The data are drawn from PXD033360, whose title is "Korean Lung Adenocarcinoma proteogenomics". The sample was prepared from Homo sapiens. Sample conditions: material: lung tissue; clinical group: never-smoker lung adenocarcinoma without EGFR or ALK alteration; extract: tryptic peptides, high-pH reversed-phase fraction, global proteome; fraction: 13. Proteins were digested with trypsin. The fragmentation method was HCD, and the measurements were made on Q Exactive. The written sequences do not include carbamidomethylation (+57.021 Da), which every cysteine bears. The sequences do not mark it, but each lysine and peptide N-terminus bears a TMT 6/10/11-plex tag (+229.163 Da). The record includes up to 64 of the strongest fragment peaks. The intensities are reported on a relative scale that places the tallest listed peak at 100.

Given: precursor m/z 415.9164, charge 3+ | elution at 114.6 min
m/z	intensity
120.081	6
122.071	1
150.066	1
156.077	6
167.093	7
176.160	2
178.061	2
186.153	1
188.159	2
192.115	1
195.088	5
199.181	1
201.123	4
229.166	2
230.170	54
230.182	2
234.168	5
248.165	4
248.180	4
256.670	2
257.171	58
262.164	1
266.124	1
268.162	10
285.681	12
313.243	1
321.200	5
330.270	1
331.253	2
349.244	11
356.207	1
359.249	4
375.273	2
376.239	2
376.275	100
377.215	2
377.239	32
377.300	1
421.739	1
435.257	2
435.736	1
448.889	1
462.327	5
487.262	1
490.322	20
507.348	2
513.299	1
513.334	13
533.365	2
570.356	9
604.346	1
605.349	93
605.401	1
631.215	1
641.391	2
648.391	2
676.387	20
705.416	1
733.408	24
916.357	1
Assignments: 120.081 (immonium F); 167.093 (int. GH-CO); 195.088 (int. GH); 230.170 (cleaved tag); 257.171 (y2 2+); 266.124 (int. AGH); 285.681 (y3 2+); 321.200 (y4 2+); 349.244 (a1); 359.249 (y1-NH3); 376.275 (y1); 377.239 (b1); 435.257 (y6 2+); 435.736 (b6 2+); 462.327 (a2); 490.322 (b2); 513.334 (y2); 570.356 (y3); 605.349 (b3); 641.391 (y4); 648.391 (a4); 676.387 (b4); 705.416 (a5); 733.408 (b5)
Putative peptide: FLDAGHK
Probability correct: 99%
Formula: C52[13C]8H94N12[15N]2O14
Theoretical neutral mass: 1244.7283 Da
Precursor mass error: -0.7 ppm
Explained intensity: 86%
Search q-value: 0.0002
Protein: Protein disulfide-isomerase A3 (PDIA3, P30101)
Position in protein: 290-296
Organism: Homo sapiens
Observed mass: 1244.727 Da
Residues whose order the peaks leave open: none